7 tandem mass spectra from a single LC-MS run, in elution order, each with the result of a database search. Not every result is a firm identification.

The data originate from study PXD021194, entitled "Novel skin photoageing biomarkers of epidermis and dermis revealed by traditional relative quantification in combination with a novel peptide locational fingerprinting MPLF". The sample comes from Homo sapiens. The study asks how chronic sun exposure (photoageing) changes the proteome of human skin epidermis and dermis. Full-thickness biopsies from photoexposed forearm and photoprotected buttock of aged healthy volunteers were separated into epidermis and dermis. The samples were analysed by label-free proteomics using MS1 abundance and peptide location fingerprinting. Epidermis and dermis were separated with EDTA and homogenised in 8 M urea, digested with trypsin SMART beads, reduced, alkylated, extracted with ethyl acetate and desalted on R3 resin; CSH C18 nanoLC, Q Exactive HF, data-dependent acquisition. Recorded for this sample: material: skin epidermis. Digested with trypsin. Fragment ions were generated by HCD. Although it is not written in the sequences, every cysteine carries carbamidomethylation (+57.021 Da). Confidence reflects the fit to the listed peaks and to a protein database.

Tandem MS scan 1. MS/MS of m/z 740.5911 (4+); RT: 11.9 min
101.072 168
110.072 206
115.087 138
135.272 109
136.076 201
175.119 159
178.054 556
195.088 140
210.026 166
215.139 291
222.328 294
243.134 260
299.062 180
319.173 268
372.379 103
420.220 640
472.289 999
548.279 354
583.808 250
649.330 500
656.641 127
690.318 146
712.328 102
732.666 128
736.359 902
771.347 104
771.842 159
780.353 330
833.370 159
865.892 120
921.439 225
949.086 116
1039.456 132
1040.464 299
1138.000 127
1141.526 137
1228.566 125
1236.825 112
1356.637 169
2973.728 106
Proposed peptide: LETTHGQ[Deamidated]TGDTTRHGHSGYGQSTQTGSR with an M+1 precursor [80%]; alternatively LETTHGQTGDTTRHGHSGYGQSTQTGSR with an M+2 precursor [10%]
Deamidation and a 13C precursor both add about 1 Da.
Fragment annotation (best match):
101.072  Q immonium
110.072  H immonium
136.076  Y immonium
175.119  y1
195.088  internal-HG
215.139  a2
243.134  b2
319.173  y3
420.220  y4
548.279  y5
649.330  y6
736.359  y7
771.347  y15-H2O(2+)
771.842  y15-NH3(2+)
780.353  y15(2+)
865.892  b16(2+)
921.439  y9
949.086  y27(3+)
1039.456  b20-NH3(2+)
1141.526  y11
1228.566  y12

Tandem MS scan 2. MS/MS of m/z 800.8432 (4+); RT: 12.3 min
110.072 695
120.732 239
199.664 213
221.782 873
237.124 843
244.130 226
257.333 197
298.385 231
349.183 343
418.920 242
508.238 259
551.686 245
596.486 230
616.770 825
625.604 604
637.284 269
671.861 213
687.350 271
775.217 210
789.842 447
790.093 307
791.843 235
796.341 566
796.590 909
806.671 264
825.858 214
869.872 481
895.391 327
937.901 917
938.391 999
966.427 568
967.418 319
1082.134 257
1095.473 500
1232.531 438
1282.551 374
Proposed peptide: TYDKEQ[Deamidated]SGDGSRHSGSHHHEASSWADSSR with an M+1 precursor [85%]; alternatively TYDKEQSGDGSRHSGSHHHEASSWADSSR with an M+2 precursor [5%]
Deamidation and a 13C precursor both add about 1 Da.
Fragment annotation (best match):
110.072  H immonium
237.124  a2
244.130  internal-DK
349.183  y3
508.238  b4
616.770  y11(2+)
625.604  y17(3+)
637.284  b5
796.341  precursor-NH3(4+)
796.590  precursor-NH3(4+) isotope
825.858  y15(2+)
895.391  y8
937.901  y17(2+)
966.427  y9
1095.473  y10
1232.531  y11

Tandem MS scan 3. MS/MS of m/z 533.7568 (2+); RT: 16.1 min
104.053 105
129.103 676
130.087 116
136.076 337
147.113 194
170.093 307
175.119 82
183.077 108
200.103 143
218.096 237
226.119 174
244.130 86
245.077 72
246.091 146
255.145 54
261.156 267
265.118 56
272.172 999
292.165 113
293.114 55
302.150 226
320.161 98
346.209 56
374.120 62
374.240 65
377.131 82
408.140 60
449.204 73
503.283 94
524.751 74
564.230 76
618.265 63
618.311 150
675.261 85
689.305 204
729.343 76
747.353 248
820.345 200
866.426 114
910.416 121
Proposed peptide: [Formyl]-KYEDEINK [90%]
Fragment annotation:
129.103  a1
130.087  y1-NH3
136.076  Y immonium
147.113  y1
244.130  y2-NH3
245.077  internal-ED
261.156  y2
265.118  internal-YE-CO
292.165  a2
293.114  internal-YE
302.150  b2-H2O
320.161  b2
374.120  internal-EDE
374.240  y3
408.140  internal-YED
449.204  b3
503.283  y4
524.751  precursor-H2O(2+)
564.230  b4
618.311  y5
675.261  b5-H2O
729.343  y6-H2O
747.353  y6
910.416  y7

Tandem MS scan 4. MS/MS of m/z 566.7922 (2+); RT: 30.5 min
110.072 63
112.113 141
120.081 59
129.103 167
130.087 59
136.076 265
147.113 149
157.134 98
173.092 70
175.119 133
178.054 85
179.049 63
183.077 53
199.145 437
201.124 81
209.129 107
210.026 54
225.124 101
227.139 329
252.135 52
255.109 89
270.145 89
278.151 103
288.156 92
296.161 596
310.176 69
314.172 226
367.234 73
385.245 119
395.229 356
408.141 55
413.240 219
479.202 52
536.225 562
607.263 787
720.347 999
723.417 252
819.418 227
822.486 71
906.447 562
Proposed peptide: [Delta:H(2)C(2)]-ISSVLAGGSCR [90%]
Fragment annotation:
112.113  a1
175.119  y1
199.145  a2
209.129  b2-H2O
227.139  b2
296.161  b3-H2O
314.172  b3
385.245  a4
395.229  b4-H2O
413.240  b4
479.202  y4
536.225  y5
607.263  y6
720.347  y7
819.418  y8
906.447  y9

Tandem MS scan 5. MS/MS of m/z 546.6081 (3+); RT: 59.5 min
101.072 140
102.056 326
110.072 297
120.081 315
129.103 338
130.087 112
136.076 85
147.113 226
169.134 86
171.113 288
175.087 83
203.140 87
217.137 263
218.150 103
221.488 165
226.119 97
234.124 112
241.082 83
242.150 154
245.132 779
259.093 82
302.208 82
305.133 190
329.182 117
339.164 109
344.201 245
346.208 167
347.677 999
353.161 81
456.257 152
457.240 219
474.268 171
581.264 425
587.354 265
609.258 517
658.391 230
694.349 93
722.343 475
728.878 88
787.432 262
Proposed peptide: NKLNDLEEALQQAK + an aluminium ion in place of three protons (+23.958 Da) (site open) [90%]
Fragment annotation:
101.072  Q immonium
102.056  E immonium
129.103  y1-H2O
130.087  y1-NH3
147.113  y1
218.150  y2
226.119  b2-NH3
305.133  b5(2+)
329.182  y3-NH3
346.208  y3
353.161  b6-NH3(2+)
456.257  y4-H2O
457.240  y4-NH3
474.268  y4
581.264  a5
587.354  y5
609.258  b5
658.391  y6
694.349  a6
722.343  b6
787.432  y7

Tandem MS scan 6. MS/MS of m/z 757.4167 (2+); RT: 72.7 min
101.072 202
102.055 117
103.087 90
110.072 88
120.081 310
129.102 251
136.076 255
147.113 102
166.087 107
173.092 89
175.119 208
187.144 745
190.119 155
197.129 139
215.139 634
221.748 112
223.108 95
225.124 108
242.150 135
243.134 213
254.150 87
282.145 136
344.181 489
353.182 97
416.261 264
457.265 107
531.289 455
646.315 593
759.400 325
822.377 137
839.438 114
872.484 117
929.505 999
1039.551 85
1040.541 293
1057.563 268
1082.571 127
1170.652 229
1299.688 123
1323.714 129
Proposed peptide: TLELQGLIN[Deamidated]DLQR [99%]
Fragment annotation:
101.072  Q immonium
102.055  E immonium
175.119  y1
187.144  a2
197.129  b2-H2O
215.139  b2
225.124  internal-LE-H2O
242.150  internal-LQ
243.134  internal-LE
344.181  b3
416.261  y3
457.265  b4
531.289  y4
646.315  y5
759.400  y6
872.484  y7
929.505  y8
1039.551  y9-H2O
1040.541  y9-NH3
1057.563  y9
1170.652  y10
1299.688  y11

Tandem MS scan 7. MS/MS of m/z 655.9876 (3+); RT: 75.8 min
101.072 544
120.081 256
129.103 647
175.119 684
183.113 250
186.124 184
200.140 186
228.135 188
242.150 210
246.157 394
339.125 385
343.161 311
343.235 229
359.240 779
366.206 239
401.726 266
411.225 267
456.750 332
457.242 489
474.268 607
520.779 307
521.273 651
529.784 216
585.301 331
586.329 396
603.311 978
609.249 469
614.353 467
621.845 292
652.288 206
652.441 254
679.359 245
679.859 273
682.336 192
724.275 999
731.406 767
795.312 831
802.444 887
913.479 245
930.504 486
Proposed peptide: LNDLEDALQQAKEDLAR, carrying an aluminium ion in place of three protons (+23.958 Da) at an undetermined site [90%]
Fragment annotation:
101.072  Q immonium
175.119  y1
200.140  a2
228.135  b2
242.150  internal-LQ
246.157  y2
339.125  a3
359.240  y3
366.206  y6(2+)
401.726  y7(2+)
456.750  y8-H2O(2+)
457.242  y4-NH3
474.268  y4
520.779  y9-H2O(2+)
521.273  y9-NH3(2+)
529.784  y9(2+)
585.301  y5-H2O
586.329  y10(2+)
603.311  y5
609.249  b5
621.845  y11(2+)
679.359  y12(2+)
679.859  y12(2+) isotope
724.275  b6
731.406  y6
795.312  b7
802.444  y7
913.479  y8-NH3
930.504  y8